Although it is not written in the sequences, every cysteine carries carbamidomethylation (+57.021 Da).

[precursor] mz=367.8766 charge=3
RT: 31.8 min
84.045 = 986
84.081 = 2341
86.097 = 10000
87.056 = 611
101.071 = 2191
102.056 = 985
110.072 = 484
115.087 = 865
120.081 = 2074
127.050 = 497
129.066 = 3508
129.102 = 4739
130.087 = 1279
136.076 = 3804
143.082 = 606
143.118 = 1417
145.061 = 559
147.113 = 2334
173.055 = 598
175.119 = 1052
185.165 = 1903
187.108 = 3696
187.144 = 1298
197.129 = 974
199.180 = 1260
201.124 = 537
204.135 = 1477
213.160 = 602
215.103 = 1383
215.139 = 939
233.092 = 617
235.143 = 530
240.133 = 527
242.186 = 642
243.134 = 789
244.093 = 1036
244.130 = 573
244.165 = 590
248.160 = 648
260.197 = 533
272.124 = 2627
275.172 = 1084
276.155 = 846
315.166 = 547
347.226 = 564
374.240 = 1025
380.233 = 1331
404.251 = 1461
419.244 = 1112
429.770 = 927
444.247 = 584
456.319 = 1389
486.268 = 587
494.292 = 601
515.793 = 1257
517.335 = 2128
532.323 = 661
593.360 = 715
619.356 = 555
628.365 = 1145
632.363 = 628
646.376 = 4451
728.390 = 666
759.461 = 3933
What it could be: {"QDVEIIEKK": "80%", "QDVIEIEKK": "15%"}
Neutral mass: 1100.608 Da
Peak annotations (top candidate): E-H2O immonium = 84.045 | K-NH3 immonium = 84.081 | L/I immonium = 86.097 | a1 = 101.071 | E immonium = 102.056 | y1-H2O = 129.102 | y1-NH3 = 130.087 | y1 = 147.113 | b2 = 244.093 | a3 = 315.166 | y6++ = 380.233 | y3 = 404.251 | y7++ = 429.770 | y4 = 517.335 | y6 = 759.461

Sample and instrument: Protease for the digest: trypsin.